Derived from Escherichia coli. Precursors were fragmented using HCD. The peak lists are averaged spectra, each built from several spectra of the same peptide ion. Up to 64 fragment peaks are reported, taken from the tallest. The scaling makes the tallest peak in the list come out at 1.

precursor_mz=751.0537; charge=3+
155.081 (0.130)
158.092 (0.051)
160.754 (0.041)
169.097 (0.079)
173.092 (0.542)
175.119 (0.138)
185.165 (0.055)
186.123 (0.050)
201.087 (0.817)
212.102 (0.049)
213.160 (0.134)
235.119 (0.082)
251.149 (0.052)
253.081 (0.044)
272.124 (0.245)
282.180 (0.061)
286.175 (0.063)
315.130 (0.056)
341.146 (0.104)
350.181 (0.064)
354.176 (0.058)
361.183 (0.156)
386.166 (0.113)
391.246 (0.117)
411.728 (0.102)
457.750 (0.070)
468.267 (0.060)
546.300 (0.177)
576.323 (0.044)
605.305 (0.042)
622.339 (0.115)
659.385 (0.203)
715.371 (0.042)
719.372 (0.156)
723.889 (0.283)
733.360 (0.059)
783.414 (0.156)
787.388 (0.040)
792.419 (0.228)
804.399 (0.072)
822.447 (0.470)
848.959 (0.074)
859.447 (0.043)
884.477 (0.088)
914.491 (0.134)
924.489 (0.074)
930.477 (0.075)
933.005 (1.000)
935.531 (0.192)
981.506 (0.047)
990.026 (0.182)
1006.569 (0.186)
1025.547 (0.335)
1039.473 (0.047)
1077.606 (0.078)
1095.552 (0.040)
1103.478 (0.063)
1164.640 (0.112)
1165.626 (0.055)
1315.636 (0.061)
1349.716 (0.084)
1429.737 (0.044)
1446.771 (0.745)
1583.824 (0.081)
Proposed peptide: AEANPALHPGQSAAIYLK[Carboxymethyl]GER (90%)
Modified residues: carboxymethylation on K18 | Calculated monoisotopic mass: 2250.1393 Da | Protein: Phenylalanine--tRNA ligase beta subunit (pheT, P07395) | Protein positions: 638-658 | Order taken from the database: A1-E2, P5-H8, P9-Q11, S12-A14, I15-K18, G19-E20
Annotated peaks: 201.087: b2, 173.092: a2, 272.124: b3, 361.183: y3, 175.119: y1, 386.166: b4, 924.489: y17-H2O++, 804.399: b8, 282.180: internal PAL, 1315.636: b14, 354.176: internal ANPA, 315.130: internal EAN, 1165.626: y10, 158.092: y1-NH3, 981.506: y18-H2O++, 1429.737: y13-H2O, 715.371: y13-H2O++